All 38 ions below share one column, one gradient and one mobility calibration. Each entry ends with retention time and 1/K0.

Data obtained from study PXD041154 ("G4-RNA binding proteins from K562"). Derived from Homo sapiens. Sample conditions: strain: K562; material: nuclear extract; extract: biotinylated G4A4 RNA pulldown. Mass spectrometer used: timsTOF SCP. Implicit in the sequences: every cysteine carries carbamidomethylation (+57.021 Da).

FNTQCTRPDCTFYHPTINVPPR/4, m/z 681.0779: 22.6 min, 1/K0 0.929
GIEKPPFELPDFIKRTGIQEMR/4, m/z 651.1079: 33.4 min, 1/K0 0.918
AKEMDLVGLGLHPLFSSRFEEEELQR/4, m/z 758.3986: 34.3 min, 1/K0 1.012
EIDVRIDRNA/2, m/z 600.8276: 17.4 min, 1/K0 0.911
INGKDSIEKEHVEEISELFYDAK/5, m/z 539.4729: 30.9 min, 1/K0 0.823
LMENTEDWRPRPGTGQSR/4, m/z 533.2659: 17.0 min, 1/K0 0.851
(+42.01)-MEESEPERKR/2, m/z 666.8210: 9.9 min, 1/K0 0.931
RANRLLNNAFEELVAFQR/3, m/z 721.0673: 35.3 min, 1/K0 0.890
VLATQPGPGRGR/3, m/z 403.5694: 8.7 min, 1/K0 0.722
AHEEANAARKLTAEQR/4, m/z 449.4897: 9.6 min, 1/K0 0.760
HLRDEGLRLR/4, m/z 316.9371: 12.1 min, 1/K0 0.659
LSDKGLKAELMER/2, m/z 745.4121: 19.1 min, 1/K0 1.065
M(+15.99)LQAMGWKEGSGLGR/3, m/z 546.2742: 21.9 min, 1/K0 0.835
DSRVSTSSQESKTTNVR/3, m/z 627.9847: 7.5 min, 1/K0 0.874
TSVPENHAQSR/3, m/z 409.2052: 6.1 min, 1/K0 0.722
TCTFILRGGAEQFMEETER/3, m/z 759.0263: 31.6 min, 1/K0 0.901
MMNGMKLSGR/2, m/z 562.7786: 15.5 min, 1/K0 0.894
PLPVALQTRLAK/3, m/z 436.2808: 22.8 min, 1/K0 0.758
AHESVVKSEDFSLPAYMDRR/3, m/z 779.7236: 23.4 min, 1/K0 1.007
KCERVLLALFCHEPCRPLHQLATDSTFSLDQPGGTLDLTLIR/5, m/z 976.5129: 37.5 min, 1/K0 0.971
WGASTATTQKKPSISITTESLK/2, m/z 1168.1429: 20.4 min, 1/K0 1.236
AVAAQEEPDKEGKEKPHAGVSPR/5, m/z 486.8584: 7.7 min, 1/K0 0.794
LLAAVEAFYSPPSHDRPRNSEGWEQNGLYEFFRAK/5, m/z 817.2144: 36.5 min, 1/K0 1.023
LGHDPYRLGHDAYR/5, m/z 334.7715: 13.9 min, 1/K0 0.682
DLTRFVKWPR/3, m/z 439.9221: 27.3 min, 1/K0 0.765
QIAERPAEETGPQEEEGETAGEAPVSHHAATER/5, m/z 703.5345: 13.7 min, 1/K0 0.948
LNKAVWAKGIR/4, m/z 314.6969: 15.1 min, 1/K0 0.672
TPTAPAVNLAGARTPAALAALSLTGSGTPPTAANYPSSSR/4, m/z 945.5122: 34.6 min, 1/K0 1.158
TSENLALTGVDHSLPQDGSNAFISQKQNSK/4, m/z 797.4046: 25.0 min, 1/K0 1.012
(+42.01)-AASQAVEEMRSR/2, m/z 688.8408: 21.8 min, 1/K0 0.991
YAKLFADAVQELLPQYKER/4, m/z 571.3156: 37.4 min, 1/K0 0.878
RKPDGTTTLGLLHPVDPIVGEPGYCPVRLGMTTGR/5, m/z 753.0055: 30.1 min, 1/K0 1.030
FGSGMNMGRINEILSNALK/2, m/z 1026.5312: 40.4 min, 1/K0 1.175
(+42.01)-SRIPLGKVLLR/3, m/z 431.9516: 27.0 min, 1/K0 0.765
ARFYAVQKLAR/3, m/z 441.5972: 16.1 min, 1/K0 0.786
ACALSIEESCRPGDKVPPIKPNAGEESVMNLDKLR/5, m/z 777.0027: 26.4 min, 1/K0 1.045
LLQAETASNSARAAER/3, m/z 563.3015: 13.7 min, 1/K0 0.851
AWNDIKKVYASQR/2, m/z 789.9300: 18.5 min, 1/K0 1.031